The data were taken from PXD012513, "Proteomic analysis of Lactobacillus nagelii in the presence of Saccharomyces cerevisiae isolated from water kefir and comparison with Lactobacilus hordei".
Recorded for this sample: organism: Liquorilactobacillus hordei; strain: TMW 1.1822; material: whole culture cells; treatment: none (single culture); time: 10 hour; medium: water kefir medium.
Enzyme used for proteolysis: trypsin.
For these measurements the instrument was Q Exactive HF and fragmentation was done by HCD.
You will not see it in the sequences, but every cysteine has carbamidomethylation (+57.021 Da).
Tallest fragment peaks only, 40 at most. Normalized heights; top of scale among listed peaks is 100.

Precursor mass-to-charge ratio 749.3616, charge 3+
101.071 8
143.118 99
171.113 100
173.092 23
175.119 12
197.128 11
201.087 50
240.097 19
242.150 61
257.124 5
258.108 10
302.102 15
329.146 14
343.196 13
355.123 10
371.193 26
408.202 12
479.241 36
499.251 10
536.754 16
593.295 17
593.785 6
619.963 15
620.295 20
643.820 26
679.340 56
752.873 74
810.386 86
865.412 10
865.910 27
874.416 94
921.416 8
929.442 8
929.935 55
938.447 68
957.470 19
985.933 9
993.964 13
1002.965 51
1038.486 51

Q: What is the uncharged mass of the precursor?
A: 2245.063 Da, found by subtracting 1.00728 from the m/z and multiplying the difference by 3.

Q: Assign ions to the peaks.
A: y1 175.119; y6²⁺ 408.202; y8 957.470; y8²⁺ 479.241; y9²⁺ 536.754; y10²⁺ 593.295; y11²⁺ 643.820; y12²⁺ 679.340; y13²⁺ 752.873; y14²⁺ 810.386; y15²⁺ 874.416; y16²⁺ 938.447; y17²⁺ 1002.965; y18²⁺ 1038.486; b2 171.113; b3 242.150; b4 371.193; b5 499.251; y15-H2O²⁺ 865.412; y15-NH3²⁺ 865.910; y16-H2O²⁺ 929.442; y16-NH3²⁺ 929.935; y17-H2O²⁺ 993.964; a2 143.118; a4 343.196; internal-AT 173.092; internal-AE 201.087; internal-EQ-H2O 240.097; internal-QQ 257.124; internal-EQ 258.108; internal-AEQ 329.146; imm Q 101.071

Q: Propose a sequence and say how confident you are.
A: GLAEQQDFATIDAAPEERER
Probability correct: 0.99
Also possible: none

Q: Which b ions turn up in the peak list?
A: b2, b3, b4 and b5.

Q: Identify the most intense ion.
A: Ion: b2. m/z: 171.113. Corresponds to the first 2 residues (GL), charge 1+.

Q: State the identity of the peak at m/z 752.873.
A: The peak at m/z 752.873 is y13²⁺: the last 13 residues (FATIDAAPEERER), charge 2+.

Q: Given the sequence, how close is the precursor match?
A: The m/z calculates to 749.3610, so the error is +0.8 ppm.